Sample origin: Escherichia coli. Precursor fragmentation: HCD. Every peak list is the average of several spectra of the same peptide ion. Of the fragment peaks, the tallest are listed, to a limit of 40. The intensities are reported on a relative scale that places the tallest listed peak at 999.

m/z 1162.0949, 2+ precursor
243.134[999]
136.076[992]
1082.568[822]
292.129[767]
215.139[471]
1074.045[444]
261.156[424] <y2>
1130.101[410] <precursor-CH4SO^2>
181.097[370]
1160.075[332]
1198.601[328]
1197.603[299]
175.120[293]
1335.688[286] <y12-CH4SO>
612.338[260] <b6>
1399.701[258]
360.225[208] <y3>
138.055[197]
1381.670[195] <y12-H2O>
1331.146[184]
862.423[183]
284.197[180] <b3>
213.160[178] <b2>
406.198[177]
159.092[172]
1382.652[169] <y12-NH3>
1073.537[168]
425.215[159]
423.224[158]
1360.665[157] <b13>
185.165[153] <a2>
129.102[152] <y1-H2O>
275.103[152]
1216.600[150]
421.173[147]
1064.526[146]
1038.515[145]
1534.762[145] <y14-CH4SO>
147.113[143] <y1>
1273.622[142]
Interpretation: VLAEQALAQPTTDELM(ox)TLVNK with a sodium ion in place of a proton (+21.982 Da); the site is not settled [very likely]
From protein: Phosphoenolpyruvate-protein phosphotransferase (ptsI, P08839)